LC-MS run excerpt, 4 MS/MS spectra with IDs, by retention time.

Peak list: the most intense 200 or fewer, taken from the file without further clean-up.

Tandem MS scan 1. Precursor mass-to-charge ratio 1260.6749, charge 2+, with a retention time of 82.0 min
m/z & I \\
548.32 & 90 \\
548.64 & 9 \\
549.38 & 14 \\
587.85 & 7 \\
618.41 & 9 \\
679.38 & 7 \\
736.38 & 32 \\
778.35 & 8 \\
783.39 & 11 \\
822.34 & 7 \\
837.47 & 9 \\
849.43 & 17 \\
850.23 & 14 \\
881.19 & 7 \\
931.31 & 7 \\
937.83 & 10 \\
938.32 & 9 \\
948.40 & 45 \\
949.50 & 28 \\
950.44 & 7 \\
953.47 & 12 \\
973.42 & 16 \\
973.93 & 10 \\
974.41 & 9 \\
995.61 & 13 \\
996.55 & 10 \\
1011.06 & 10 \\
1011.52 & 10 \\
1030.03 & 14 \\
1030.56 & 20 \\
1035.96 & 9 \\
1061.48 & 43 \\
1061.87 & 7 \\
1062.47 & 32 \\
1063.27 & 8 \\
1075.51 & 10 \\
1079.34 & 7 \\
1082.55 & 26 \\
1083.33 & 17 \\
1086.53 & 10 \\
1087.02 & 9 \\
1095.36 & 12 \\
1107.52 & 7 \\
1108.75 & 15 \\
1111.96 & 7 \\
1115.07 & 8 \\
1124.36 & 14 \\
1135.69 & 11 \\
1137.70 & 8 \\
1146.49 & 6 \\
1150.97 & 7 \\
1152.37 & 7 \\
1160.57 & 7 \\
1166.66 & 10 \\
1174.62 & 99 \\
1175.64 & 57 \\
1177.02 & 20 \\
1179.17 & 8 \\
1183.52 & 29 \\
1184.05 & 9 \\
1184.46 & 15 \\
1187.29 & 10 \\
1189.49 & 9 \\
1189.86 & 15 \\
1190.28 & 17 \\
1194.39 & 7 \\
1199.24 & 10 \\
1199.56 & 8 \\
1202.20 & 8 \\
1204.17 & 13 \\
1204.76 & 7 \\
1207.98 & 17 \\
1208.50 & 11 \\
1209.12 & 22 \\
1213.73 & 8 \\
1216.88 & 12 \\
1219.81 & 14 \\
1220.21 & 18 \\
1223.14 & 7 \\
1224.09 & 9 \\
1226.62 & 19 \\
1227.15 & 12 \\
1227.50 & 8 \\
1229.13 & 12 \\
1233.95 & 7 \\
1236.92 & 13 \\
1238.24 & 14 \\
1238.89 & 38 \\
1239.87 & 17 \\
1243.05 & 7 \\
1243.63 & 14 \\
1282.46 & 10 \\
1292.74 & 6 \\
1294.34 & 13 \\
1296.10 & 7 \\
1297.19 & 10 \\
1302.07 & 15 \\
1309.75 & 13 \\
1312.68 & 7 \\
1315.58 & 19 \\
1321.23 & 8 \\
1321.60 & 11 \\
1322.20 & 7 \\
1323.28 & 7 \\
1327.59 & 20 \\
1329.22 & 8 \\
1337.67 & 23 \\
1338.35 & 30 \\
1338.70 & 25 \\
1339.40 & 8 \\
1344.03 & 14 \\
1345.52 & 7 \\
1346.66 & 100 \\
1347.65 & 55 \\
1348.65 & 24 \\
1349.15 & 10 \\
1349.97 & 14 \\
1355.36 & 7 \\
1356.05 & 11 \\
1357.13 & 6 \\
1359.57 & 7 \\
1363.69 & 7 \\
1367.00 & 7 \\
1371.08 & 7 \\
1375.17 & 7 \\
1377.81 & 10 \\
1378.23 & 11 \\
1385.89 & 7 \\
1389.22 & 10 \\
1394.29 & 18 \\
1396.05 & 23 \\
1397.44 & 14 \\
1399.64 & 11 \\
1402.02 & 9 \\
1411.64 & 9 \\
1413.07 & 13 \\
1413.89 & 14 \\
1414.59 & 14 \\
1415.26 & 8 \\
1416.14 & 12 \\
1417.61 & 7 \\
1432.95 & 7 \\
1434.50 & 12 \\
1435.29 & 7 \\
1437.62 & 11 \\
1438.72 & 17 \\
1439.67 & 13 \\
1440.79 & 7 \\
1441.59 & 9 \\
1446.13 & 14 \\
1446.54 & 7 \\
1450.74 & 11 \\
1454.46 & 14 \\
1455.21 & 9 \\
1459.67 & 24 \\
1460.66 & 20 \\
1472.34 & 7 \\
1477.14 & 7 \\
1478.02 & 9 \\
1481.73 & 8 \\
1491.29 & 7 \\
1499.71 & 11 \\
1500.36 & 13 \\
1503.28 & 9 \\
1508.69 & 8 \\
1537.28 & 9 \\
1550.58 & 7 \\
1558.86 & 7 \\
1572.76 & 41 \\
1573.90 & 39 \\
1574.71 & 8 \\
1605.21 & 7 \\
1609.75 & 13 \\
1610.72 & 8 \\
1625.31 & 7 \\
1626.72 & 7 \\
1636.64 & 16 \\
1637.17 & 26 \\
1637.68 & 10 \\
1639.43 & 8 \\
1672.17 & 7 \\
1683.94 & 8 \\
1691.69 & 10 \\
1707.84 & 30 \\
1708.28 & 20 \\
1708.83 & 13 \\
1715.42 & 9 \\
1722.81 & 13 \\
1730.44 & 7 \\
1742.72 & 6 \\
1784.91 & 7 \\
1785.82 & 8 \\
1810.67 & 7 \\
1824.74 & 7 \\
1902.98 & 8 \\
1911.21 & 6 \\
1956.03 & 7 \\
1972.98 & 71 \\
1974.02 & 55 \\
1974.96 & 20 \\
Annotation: y2 at 548.32, b3 at 618.41, y3 at 679.38, y4 at 736.38, b4 at 778.35, y5 at 837.47, b5 at 849.43, b6-NH3 at 931.31, b6 at 948.40, b6 iso1 at 949.50, y7 at 995.61, y7 iso1 at 996.55, b7 at 1061.48, y8 at 1082.55, b8 at 1174.62, b8 iso1 at 1175.64, y9 at 1183.52, b9 at 1337.67, y10 at 1346.66, y10 iso1 at 1347.65, b10 at 1438.72, b10 iso1 at 1439.67, y11 at 1459.67, y11 iso1 at 1460.66, b11-NH3 at 1508.69, y12 at 1572.76, y12 iso1 at 1573.90, b14 at 1784.91, b14 iso1 at 1785.82, y15 at 1902.98, b16 at 1972.98, b16 iso1 at 1974.02
Suggested sequence: (tmtpro)-ANQC(cam)AVLIYTSGTTGMPK(tmtpro)
Match probability: 99%

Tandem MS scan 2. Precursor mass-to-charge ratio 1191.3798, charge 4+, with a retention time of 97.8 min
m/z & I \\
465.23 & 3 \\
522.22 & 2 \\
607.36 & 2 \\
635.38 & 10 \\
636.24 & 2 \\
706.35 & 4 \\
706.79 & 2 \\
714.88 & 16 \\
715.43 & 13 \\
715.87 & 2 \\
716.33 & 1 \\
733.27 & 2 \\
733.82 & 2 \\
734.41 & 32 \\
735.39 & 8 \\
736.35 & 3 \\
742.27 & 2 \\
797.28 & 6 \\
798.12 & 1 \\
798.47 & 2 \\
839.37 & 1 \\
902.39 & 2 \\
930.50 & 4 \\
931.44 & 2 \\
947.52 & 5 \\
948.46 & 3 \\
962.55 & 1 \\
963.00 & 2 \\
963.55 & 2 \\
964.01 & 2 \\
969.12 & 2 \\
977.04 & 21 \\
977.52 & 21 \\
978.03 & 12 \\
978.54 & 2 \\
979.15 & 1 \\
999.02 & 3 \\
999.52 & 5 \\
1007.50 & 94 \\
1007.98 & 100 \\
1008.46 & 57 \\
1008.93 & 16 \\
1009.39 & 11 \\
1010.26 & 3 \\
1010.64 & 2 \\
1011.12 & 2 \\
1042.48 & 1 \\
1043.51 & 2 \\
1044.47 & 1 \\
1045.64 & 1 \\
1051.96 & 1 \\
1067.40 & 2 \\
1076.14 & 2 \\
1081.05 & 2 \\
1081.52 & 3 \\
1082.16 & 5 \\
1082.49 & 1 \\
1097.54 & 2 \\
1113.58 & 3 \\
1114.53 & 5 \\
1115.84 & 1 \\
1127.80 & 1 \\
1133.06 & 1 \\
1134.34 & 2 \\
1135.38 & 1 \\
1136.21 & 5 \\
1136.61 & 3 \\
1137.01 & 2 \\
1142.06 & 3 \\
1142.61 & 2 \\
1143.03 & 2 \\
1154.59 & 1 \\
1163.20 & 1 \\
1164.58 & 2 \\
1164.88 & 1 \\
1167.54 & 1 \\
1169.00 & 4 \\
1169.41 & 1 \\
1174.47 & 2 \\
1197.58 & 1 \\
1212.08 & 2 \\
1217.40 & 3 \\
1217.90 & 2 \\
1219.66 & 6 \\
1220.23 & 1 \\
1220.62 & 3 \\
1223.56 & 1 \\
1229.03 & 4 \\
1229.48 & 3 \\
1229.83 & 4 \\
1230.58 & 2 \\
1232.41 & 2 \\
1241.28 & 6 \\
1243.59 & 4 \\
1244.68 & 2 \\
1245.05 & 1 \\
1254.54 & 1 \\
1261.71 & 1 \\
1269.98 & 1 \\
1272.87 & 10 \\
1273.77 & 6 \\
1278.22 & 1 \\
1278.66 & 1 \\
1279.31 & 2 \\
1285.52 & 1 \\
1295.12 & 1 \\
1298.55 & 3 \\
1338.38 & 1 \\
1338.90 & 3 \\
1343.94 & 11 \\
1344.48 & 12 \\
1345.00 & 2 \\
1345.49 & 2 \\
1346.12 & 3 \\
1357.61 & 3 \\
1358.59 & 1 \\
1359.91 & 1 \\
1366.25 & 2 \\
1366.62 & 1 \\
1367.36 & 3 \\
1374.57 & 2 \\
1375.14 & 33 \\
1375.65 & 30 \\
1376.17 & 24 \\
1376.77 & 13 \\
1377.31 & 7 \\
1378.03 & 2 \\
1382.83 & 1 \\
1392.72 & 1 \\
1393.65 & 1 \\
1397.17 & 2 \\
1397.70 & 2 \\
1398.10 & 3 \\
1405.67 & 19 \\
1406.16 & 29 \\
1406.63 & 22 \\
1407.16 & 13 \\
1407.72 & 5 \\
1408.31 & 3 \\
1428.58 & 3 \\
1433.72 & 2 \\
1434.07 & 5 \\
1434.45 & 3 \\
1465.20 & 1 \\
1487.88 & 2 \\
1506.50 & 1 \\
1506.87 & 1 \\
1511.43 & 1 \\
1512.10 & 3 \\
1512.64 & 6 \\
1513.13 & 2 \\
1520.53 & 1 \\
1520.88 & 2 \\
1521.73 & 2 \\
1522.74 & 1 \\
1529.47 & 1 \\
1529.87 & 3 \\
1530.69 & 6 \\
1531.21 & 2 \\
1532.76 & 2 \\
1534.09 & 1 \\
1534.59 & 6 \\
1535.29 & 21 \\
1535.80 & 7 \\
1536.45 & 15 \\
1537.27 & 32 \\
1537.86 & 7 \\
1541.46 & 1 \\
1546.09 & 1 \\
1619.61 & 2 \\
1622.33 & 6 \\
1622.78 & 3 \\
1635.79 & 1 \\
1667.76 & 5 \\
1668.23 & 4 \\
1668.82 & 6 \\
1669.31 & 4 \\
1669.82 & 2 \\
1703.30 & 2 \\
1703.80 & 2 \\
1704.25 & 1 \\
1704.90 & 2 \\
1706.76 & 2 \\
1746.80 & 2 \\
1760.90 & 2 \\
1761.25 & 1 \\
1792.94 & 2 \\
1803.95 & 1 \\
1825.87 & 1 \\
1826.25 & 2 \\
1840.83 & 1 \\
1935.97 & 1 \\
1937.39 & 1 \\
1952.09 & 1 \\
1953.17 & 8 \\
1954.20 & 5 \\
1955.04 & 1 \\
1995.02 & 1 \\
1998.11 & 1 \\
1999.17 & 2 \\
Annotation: b1 at 465.23, b3 at 635.38, b3 iso1 at 636.24, y13++ at 714.88, b4 at 734.41, b4 iso1 at 735.39, y9 at 947.52, y9 iso1 at 948.46, b12++ at 977.52, y18++ at 1007.98, b7 at 1043.51, b7 iso1 at 1044.47, y20++ at 1113.58, b8 at 1114.53, y21++ at 1142.06, y23++ at 1229.03, b9 at 1243.59, b9 iso1 at 1244.68, y12 or b29+++ at 1272.87, y34+++ at 1343.94, b20++ at 1375.14, y26++ at 1406.16, b11 at 1520.88, b11 iso1 at 1521.73, b25++ at 1667.76, b12 at 1953.17, b12 iso1 at 1954.20
Suggested sequence: (tmtpro)-C(cam)GLVPVLAENYK(tmtpro)PQQSSGPDPNC(cam)VDRPVEGYLAVAVVR
Match probability: 99%

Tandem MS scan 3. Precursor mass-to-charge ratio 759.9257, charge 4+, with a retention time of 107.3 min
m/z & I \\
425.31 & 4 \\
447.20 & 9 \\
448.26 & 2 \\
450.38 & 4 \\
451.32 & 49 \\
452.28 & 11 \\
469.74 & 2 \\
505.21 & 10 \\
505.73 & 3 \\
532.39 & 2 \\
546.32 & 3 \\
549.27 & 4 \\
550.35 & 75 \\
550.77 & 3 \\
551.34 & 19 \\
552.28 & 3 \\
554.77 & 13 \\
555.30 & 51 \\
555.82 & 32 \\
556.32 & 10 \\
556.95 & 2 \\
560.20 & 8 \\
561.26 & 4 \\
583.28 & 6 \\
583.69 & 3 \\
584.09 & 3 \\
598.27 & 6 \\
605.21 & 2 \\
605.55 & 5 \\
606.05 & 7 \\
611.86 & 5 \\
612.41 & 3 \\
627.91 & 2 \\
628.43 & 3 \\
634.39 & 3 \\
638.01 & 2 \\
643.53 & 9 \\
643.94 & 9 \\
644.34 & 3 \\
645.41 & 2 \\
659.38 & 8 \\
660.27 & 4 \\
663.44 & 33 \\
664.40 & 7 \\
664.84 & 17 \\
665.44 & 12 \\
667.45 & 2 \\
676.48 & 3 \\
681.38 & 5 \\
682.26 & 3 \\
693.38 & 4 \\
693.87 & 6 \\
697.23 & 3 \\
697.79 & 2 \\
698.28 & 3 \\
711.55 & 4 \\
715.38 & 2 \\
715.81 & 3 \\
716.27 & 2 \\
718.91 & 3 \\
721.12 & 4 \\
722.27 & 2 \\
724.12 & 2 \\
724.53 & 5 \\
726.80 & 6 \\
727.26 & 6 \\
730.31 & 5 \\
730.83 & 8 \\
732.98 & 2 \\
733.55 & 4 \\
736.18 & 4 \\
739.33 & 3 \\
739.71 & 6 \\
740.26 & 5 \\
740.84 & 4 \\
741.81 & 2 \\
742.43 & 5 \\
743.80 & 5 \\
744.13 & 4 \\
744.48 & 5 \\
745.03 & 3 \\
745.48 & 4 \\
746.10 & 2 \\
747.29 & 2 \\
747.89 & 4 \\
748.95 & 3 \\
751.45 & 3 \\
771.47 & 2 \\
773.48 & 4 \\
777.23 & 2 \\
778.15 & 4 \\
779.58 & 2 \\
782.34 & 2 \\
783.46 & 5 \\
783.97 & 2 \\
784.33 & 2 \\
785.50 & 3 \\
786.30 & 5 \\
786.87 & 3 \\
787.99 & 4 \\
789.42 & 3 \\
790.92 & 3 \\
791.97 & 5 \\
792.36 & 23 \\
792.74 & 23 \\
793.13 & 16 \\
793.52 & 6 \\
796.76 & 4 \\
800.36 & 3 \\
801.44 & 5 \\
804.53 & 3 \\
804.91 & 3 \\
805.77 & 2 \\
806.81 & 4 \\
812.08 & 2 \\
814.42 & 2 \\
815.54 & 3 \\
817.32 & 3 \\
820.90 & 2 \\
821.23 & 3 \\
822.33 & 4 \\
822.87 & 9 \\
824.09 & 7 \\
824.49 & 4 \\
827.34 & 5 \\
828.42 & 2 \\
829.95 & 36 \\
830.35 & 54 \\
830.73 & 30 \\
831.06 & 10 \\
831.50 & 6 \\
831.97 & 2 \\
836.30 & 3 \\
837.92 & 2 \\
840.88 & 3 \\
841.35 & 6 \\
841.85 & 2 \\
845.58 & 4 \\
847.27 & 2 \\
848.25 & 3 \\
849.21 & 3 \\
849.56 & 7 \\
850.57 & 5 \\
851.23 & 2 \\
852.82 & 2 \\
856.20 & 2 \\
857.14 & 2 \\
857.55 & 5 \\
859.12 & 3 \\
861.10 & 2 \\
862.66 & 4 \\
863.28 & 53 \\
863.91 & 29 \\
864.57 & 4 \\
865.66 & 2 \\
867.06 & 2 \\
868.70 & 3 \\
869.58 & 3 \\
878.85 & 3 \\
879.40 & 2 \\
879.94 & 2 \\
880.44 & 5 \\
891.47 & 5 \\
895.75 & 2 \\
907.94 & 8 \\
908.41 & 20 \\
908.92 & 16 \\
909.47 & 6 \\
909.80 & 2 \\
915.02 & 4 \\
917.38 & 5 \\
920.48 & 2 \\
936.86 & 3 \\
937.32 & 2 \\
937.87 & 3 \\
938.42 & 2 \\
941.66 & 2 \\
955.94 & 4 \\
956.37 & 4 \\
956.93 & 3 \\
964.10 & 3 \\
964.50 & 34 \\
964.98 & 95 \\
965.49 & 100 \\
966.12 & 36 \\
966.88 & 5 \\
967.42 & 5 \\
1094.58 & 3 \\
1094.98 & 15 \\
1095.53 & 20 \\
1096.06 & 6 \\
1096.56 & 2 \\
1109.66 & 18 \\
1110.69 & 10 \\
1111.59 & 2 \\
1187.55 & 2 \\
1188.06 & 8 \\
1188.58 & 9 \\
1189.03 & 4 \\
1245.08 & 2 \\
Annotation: y1 at 451.32, y1 iso1 at 452.28, b7++ at 505.21, y2 at 550.35, b8++ at 554.77, y3 at 663.44, y3 iso1 at 664.40, b10++ at 664.84, b13++ at 822.87, y4 at 849.56, b15++ at 908.41, b16++ at 964.50, y14++ at 965.49, b18++ at 1094.98, y6 at 1109.66, y6 iso1 at 1110.69
Suggested sequence: (tmtpro)-VNHAVLAVGYGEENGIPYWIVK(tmtpro)
Match probability: 99%

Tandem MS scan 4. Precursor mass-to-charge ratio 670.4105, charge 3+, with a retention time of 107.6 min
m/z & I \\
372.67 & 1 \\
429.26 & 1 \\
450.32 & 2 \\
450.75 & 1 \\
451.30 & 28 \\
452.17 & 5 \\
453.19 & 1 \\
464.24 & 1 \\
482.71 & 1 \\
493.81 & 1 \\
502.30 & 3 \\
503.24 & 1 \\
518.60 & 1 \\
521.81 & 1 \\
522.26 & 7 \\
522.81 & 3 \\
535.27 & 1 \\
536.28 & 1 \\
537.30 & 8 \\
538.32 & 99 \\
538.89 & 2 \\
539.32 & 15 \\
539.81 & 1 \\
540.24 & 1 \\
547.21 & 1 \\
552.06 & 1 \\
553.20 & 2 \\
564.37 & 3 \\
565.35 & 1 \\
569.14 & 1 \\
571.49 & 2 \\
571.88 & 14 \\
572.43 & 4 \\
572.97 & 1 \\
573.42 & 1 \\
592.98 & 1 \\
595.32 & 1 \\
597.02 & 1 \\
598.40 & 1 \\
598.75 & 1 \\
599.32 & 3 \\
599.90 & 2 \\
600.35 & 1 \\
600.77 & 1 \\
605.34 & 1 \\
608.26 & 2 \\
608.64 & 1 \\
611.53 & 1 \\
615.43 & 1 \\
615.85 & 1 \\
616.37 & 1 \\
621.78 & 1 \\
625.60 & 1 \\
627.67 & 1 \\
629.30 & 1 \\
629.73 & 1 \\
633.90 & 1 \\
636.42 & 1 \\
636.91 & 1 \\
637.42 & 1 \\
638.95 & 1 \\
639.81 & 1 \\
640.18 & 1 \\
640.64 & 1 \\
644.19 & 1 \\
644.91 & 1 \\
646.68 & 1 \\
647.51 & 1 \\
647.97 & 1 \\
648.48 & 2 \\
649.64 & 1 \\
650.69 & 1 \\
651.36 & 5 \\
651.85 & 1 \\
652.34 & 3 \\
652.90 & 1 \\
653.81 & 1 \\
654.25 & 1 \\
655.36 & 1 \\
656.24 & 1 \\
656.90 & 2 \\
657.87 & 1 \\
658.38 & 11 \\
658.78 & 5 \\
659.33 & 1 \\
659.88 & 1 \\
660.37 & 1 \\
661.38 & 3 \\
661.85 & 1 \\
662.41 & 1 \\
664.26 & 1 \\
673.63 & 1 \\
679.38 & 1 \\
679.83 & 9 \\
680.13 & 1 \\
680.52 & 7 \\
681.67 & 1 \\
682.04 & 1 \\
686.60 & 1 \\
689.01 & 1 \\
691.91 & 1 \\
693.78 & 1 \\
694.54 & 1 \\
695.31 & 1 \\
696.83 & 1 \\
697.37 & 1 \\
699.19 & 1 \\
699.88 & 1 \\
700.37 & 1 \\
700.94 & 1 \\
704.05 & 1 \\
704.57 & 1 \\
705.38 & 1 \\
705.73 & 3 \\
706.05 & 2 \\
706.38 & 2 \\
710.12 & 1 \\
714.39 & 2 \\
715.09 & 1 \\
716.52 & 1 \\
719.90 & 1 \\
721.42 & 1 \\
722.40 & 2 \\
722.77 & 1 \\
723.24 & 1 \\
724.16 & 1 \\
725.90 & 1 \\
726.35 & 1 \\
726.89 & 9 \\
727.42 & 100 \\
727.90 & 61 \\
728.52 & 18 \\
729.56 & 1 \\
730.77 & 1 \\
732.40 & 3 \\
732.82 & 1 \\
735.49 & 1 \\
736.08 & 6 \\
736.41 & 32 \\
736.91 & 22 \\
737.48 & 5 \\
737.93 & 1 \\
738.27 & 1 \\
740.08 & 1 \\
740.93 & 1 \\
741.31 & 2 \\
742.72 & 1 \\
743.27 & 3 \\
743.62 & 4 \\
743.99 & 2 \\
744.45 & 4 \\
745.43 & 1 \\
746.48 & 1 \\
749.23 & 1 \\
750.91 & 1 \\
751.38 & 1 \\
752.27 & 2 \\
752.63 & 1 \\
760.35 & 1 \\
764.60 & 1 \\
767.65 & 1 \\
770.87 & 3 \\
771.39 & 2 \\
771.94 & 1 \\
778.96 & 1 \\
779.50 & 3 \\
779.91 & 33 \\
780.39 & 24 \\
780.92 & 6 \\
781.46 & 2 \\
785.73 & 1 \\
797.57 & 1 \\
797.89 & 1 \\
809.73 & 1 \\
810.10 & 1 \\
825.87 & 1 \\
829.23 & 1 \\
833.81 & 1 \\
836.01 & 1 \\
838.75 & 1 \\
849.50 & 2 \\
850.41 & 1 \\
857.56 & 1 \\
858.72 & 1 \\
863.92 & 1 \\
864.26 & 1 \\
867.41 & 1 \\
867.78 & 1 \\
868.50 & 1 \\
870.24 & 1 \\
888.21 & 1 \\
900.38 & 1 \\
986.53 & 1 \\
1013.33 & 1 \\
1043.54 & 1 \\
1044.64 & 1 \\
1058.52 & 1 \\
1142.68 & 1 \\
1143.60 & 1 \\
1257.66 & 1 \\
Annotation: y1 at 451.30, y1 iso1 at 452.17, b7++ at 522.26, y2 at 538.32, b8++ at 571.88, y3 at 651.36, b10++ at 679.83, b11-H2O++ at 727.90, b11++ at 736.41, b12++ at 779.91, y5-H2O at 849.50, y5-H2O iso1 at 850.41
Suggested sequence: (tmtpro)-VNLILEGVDTISK(tmtpro)
Match probability: 99%

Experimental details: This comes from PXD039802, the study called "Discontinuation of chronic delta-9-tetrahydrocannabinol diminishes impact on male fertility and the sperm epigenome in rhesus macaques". The sample under study is from Macaca mulatta. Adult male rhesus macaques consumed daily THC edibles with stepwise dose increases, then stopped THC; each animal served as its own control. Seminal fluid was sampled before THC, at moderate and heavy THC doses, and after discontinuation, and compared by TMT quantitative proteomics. Recorded for this sample: run type: fraction series; material: seminal fluid; mixed conditions: pre-THC, moderate THC, heavy THC and post-discontinuation samples plus pooled reference. Digestion enzyme: trypsin. Note that the instrument was Orbitrap Fusion. Fragments were measured at unit resolution, so match them within 0.5 m/z.